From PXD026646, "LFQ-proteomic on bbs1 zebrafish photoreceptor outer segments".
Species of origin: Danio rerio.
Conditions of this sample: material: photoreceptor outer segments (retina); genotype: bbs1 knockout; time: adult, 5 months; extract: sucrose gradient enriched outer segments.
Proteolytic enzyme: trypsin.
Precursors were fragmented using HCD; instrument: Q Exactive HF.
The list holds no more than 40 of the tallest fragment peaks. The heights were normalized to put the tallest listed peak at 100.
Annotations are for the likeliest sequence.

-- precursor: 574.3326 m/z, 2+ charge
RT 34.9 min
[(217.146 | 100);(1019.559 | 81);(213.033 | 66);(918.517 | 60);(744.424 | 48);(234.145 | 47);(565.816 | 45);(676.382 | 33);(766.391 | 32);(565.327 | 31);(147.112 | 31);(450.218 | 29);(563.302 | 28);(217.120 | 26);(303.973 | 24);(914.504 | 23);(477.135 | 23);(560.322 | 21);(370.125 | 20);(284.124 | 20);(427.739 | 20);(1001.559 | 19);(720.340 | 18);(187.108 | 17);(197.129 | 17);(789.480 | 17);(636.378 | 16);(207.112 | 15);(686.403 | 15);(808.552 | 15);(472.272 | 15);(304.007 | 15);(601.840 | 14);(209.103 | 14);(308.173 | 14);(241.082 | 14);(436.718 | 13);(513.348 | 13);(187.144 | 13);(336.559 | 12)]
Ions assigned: 147.11: y1+; 217.12: y2-NH3+; 234.15: y2+; 450.22: y4+; 472.27: b4+; 563.30: y5+; 565.33: p-H2O++; 565.82: p-NH3++; 676.38: y6+; 789.48: y7+; 914.50: b8+; 918.52: y8+; 1001.56: b9+; 1019.56: y9+
Possible peptides:
1) KTELILSESK - secure
Mods: none
Error: +0.9 ppm
Backbone bonds with an ion: 8 of 9
Protein match: Uncharacterized protein map1ab isoform X1 (map1ab, A0AC58IY35)
Organism: Danio rerio
Residues the ladder does not order: S7-E8